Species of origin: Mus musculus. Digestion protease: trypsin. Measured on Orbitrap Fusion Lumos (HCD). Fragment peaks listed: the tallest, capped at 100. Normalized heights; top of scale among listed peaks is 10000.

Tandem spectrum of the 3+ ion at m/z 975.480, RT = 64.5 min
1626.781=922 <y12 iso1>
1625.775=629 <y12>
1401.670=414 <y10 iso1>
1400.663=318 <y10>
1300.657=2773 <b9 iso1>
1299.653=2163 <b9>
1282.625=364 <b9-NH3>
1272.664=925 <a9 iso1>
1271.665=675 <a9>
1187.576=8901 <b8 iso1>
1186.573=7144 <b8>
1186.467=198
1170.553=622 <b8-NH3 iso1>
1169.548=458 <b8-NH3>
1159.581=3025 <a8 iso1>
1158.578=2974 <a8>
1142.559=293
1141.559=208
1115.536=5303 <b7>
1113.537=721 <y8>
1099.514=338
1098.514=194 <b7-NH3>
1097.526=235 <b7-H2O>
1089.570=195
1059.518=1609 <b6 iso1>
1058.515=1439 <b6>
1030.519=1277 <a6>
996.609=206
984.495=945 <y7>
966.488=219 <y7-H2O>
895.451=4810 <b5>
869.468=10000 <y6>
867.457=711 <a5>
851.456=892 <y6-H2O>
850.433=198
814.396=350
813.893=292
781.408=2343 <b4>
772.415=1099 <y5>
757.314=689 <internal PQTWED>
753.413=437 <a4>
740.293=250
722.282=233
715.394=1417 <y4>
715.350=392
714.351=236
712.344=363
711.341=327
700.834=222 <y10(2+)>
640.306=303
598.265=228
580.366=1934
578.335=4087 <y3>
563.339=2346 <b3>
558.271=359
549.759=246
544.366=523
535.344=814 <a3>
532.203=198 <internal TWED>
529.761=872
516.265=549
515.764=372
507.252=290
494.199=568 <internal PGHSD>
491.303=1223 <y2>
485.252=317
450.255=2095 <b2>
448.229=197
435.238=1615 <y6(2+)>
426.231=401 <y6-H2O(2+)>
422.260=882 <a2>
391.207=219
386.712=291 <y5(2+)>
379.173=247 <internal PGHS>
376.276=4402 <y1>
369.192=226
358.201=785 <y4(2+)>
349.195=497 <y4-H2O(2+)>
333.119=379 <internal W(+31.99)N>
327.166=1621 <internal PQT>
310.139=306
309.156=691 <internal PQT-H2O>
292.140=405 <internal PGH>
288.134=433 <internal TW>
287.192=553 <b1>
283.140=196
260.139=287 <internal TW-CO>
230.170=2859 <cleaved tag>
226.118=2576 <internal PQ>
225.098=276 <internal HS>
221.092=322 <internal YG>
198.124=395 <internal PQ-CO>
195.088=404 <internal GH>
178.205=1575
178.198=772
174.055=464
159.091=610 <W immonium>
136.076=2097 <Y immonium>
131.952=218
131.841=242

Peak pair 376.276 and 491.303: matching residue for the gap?
Observed 115.027, residue mass 115.027, matched to aspartate (D).

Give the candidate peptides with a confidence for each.
(+229.16)-GYIW(+31.99)NYGAIPQTWEDPGHSDK(+229.16) (prob. 90%)